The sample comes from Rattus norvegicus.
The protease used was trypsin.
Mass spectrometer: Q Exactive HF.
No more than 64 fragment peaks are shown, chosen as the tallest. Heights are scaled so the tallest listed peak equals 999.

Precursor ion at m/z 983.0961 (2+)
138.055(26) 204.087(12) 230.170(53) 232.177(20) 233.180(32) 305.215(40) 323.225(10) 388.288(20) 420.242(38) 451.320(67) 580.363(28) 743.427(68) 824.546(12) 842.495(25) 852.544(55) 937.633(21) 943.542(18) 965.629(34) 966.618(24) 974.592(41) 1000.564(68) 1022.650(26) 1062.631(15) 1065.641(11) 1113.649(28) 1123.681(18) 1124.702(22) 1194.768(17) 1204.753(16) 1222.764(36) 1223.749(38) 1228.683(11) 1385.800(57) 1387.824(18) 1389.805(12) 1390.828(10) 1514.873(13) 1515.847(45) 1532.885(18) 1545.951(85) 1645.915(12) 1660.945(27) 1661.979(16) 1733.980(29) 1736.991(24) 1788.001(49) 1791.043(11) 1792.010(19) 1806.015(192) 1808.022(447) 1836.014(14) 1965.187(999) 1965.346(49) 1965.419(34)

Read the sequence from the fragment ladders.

The precursor at m/z 983.0961 with charge 2+ has a neutral mass of 1964.178 Da.

y series (read from the C-terminus; start 19.018, water plus a proton):
y1 451.320: +432.302 = K(+304.21)
y2 580.363: +129.043 = E
y3 743.427: +163.064 = Y
y4 842.495: +99.068 = V
y5 943.542: +101.047 = T
y6 1000.564: +57.022 = G
y7 1113.649: +113.085 = L/I
y8 1545.951: +432.302 = K(+304.21)
Intact peptide (MH+) less the final y ion: 419.23 = D with the terminal +304.21

From a start of one proton (1.007), the b ions read from the N-terminal end:
b1 420.242: +419.235 = D with the terminal +304.21
b2 852.544: +432.302 = K(+304.21)
b3 965.629: +113.085 = L/I
b4 1022.650: +57.021 = G
b6 1222.764: +200.114 = perhaps L/I + S, or T + V (order unknown)
b8 1514.873: +292.109 = perhaps E + Y (order unknown)
From the final b ion to the whole peptide (MH+ minus water): 432.30 = K(+304.21)

The peptide comes out as [+304.2071]-DK[+304.2071]LGTVYEK[+304.2071], calculated mass 1964.176 Da. The steps do not tell L from I, so the letters chosen there are not shown by the ladders.

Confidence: firm
Fragment ions:
mz,ion
305.215,whole tag
420.242,b1+
451.320,y1+
580.363,y2+
743.427,y3+
824.546,a2+
842.495,y4+
852.544,b2+
937.633,a3+
943.542,y5+
965.629,b3+
1000.564,y6+
1022.650,b4+
1113.649,y7+
1194.768,a6+
1204.753,b6-H2O+
1222.764,b6+
1514.873,b8+
1545.951,y8+
1965.187,prec+